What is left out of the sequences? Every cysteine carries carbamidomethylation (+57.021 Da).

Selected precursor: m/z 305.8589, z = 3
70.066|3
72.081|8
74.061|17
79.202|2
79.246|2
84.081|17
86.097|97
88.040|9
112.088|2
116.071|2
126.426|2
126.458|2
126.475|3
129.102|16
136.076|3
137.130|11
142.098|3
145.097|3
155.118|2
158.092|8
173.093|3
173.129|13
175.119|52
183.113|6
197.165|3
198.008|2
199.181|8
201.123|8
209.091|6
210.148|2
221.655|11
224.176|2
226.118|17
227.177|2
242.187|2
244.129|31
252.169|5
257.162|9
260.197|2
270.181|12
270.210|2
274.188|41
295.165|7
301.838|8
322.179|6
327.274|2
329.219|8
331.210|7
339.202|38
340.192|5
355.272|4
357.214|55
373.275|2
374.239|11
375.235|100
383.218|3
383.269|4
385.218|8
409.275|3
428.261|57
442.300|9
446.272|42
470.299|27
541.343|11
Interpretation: DKLIATVR 99%
Modifications: none
Share of listed intensity explained: 81%
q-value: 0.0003
Protein's organism: Sordaria macrospora
Observed mass: 914.555 Da
Order not shown by the fragments: D1-K2
Peak annotations:
72.081,Imm-V
74.061,Imm-T
84.081,Imm-K-17
86.097,Imm-L/I
88.040,a1
112.088,Imm-R-17
145.097,int. AT-28
158.092,y1-17
173.093,int. AT
173.129,int. TV-28
175.119,y1
183.113,int. TV-18
199.181,int. LI-28
201.123,int. TV
226.118,b2-18
227.177,int. LI
242.187,int. KL
244.129,b2
257.162,y2-17
274.188,y2
329.219,a3
339.202,b3-18
340.192,b3-17
355.272,int. KLI
357.214,b3
375.235,y3
428.261,y4-18
442.300,a4
446.272,y4
470.299,b4

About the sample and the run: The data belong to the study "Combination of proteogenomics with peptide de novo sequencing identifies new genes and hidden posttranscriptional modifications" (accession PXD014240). The sample material stems from Sordaria macrospora. The enzyme used for digestion was trypsin.